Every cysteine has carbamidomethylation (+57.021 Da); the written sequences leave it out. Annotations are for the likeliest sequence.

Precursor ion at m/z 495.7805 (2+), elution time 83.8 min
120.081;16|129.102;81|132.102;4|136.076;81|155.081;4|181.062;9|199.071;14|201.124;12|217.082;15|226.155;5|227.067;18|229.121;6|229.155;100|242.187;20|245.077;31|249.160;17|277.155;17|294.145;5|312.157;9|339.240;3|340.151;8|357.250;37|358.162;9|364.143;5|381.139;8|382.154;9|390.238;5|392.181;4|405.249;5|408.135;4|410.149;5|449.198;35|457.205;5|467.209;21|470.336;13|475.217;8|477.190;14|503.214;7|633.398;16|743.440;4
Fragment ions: {"y1": 132.102, "y2": 229.155, "y3": 357.250, "y4": 470.336, "y5": 633.398, "b2": 245.077, "b3": 358.162, "y3-H2O": 339.240, "b2-H2O": 227.067, "b3-H2O": 340.151, "b4-H2O": 503.214, "a2": 217.082, "internal DL-CO": 201.124, "internal KP": 226.155, "internal DL": 229.121, "internal LK": 242.187, "internal LY-CO": 249.160, "internal LY": 277.155, "internal LYL": 390.238, "internal DLY": 392.181, "internal YLK": 405.249, "imm. Y": 136.076}
Rank 1: EDLYLKPI [0.99]
Error: +3.1 ppm
Share of listed intensity explained: 63%
Bonds covered: 6 of 7
Cleavage: one end was not made by the enzyme

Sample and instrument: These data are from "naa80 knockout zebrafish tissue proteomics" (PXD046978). Source organism: Danio rerio. Protein cleavage by trypsin. Spectra were acquired by HCD fragmentation; the instrument was Orbitrap Exploris 480.